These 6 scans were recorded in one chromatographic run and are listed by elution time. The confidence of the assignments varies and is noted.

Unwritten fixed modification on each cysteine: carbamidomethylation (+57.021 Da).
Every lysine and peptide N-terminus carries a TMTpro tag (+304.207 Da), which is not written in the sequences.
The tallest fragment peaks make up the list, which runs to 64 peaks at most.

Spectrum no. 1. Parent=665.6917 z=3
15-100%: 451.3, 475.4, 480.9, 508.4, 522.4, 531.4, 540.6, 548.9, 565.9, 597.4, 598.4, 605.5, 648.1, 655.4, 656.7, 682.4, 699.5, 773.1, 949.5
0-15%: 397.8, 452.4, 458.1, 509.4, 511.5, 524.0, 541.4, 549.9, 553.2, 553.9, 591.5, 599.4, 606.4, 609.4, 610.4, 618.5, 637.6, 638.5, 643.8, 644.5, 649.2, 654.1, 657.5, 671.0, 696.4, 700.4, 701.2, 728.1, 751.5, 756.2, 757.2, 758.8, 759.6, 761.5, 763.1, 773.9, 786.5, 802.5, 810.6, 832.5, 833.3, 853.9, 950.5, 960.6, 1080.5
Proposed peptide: FDDPGLMLM[+15.9949]GFK
Assignment confidence: likely
Other possibilities: FDDPGLM[+15.9949]LMGFK (unlikely)
Taxon: Homo sapiens
Fragment annotation under the best match:
699.5 → b10++
451.3 → y1
773.1 → b11++
655.4 → y3
598.4 → y2
682.4 → b3
597.4 → b8++
949.5 → b6
475.4 → b6++
524.0 → y6++
671.0 → b9++
802.5 → y4
1080.5 → b7
599.4 → y2 iso1
950.5 → b6 iso1

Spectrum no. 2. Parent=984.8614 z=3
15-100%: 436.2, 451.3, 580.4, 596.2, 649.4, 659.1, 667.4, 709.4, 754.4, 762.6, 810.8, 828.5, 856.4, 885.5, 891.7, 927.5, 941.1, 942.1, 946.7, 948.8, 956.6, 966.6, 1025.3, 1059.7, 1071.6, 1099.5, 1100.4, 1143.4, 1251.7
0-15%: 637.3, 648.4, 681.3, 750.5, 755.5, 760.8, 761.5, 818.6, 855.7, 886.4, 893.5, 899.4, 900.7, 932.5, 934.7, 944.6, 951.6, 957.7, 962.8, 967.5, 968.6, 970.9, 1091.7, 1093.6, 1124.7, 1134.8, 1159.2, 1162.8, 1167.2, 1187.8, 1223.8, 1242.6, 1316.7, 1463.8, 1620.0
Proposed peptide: LISEAQIQEFGVNFSVMSSEK selected as M+1
Assignment confidence: confident
Other possibilities: none
Intensity explained: 38%; Taxon: Homo sapiens
Fragment annotation:
941.1 → b14++
1025.3 → b16-H2O++
885.5 → y5
451.3 → y1
754.4 → y4
810.8 → b12++
667.4 → y3
1059.7 → b7
1071.6 → y7
580.4 → y2
1143.4 → b18++
649.4 → y3-H2O
946.7 → b6 or y14++
886.4 → y5 iso1
755.5 → y4 iso1
1620.0 → b12
1463.8 → b10
1316.7 → b9
818.6 → y12++ or b5
1187.8 → b8

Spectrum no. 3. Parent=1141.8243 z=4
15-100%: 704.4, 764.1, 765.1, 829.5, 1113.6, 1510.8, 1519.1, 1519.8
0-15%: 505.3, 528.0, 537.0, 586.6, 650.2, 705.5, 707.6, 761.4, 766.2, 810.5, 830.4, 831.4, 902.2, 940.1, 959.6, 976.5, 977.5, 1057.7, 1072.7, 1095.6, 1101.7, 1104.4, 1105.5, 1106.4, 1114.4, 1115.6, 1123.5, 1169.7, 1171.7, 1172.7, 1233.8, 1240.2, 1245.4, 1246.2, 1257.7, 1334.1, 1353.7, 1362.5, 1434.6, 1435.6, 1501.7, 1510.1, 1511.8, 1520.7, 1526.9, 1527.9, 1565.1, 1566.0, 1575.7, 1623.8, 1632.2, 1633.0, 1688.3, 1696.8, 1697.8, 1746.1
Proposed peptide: ANTLGPTLVQNLPSSVQTVCESWNNINTNEFPNIGSWR selected as M+2
Assignment confidence: possible
Other possibilities: ANTLGPTLVQNLPSSVQTVCESWN[+0.9840]NINTNEFPNIGSWR selected as M+1 (unlikely); ANTLGPTLVQNLPSSVQTVCESWNNIN[+0.9840]TNEFPNIGSWR selected as M+1 (unlikely)
Fragment annotation under the best match:
764.1 → b12++
1519.1 → y26++
1113.6 → b19++
829.5 → y7
704.4 → b4
1104.4 → b19-H2O++
976.5 → y8
707.6 → b11++
830.4 → y7 iso1
586.6 → b9++
1171.7 → b9
1575.7 → y27++
1565.1 → b26++
761.4 → b5
1072.7 → b8
1526.9 → b12
1434.6 → y12
977.5 → y8 iso1
1527.9 → b12 iso1
1172.7 → b9 iso1
505.3 → y4
705.5 → b4 iso1
1435.6 → y12 iso1
1257.7 → b21++
1632.2 → y28++
1169.7 → y19++
959.6 → b7

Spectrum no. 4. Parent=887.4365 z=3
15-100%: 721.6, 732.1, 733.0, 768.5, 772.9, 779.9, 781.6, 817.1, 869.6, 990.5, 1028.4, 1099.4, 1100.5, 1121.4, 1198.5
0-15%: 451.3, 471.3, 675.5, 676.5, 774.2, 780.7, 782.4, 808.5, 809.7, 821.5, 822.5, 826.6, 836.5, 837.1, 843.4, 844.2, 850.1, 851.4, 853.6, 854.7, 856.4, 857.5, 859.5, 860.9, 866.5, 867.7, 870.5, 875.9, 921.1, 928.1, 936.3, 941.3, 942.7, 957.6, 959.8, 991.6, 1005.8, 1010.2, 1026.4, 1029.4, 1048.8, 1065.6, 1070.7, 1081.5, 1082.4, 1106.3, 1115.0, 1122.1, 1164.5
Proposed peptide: LAFWQDLGNLVADGCDFVCR
Assignment confidence: probable
Other possibilities: none
Intensity explained: 36%; Taxon: Homo sapiens; Peptide ends: one end was not made by the enzyme
Fragment annotation:
732.1 → b10++
781.6 → b11++
1099.4 → y9
817.1 → b12++
1028.4 → y8
1100.5 → y9 iso1
1198.5 → y10
471.3 → b2-H2O
1029.4 → y8 iso1
822.5 → b4
856.4 → y6
1065.6 → b6

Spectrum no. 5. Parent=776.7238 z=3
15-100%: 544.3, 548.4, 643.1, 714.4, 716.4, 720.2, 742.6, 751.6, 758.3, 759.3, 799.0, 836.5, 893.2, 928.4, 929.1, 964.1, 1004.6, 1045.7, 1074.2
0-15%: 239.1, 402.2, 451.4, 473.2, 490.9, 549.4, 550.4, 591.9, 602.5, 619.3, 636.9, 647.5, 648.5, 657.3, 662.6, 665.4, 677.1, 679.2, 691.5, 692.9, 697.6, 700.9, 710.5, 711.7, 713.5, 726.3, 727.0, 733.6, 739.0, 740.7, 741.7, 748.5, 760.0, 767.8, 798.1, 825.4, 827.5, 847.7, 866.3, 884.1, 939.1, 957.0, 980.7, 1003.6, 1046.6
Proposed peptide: LAACFLDSM[+15.9949]ATLGLAAYGY
Assignment confidence: probable
Other possibilities: none
Intensity explained: 55%; Peptide ends: one end was not made by the enzyme
Fragment annotation:
964.1 → b16++
1045.7 → b17++
893.2 → b14++
928.4 → y9 or b15++
836.5 → b13++
799.0 → b12-H2O++
751.6 → b11++
742.6 → b11-H2O++
714.4 → y7
1074.2 → b18++
544.3 → y5
591.9 → b8++
700.9 → b10++
402.2 → y3
827.5 → y8
473.2 → y4
884.1 → b14-H2O++
980.7 → b6
665.4 → b9++
657.3 → y6
239.1 → y2

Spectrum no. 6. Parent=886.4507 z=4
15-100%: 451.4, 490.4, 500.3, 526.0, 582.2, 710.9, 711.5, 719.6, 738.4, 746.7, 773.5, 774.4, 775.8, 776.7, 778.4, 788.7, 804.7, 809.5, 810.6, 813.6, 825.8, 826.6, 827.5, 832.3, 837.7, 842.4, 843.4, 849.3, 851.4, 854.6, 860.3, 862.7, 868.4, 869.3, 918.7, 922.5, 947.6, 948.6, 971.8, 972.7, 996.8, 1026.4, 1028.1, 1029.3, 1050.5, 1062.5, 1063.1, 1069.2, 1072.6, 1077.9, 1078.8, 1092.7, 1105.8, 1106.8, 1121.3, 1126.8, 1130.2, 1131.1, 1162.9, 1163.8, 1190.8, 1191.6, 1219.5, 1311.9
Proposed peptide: FQSAAIGALQEASEAYLVGLFEDTNLCAIH
Assignment confidence: probable
Other possibilities: none
Intensity explained: 30%; Taxon: Homo sapiens; Peptide ends: one end was not made by the enzyme
Fragment annotation:
1077.9 → b18++
1028.1 → b17++
1190.8 → y21++
971.8 → b16++
809.5 → b5
500.3 → y4
1050.5 → b8
1163.8 → b9
1126.8 → y20++
1162.9 → b20++
1062.5 → y19++
922.5 → b6
810.6 → b5 iso1
738.4 → b4
918.7 → y16++
1219.5 → y10
1072.6 → y9

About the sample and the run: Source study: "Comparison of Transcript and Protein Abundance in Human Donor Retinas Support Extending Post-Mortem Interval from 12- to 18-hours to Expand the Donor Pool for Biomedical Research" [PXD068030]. Taxon: Homo sapiens. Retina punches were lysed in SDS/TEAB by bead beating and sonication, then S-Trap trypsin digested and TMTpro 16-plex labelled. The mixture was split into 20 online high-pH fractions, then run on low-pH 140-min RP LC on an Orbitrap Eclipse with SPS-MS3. Sample details: material: retina (macular punch inferior to fovea); mixed in multiplex: post-mortem interval 12 h and 18 h, 7 donors; fraction: high pH fraction 32% acetonitrile. The enzyme used for digestion was trypsin. Data were collected with CID fragmentation on Orbitrap Eclipse. Fragments were measured at unit resolution, so match them within 0.5 m/z.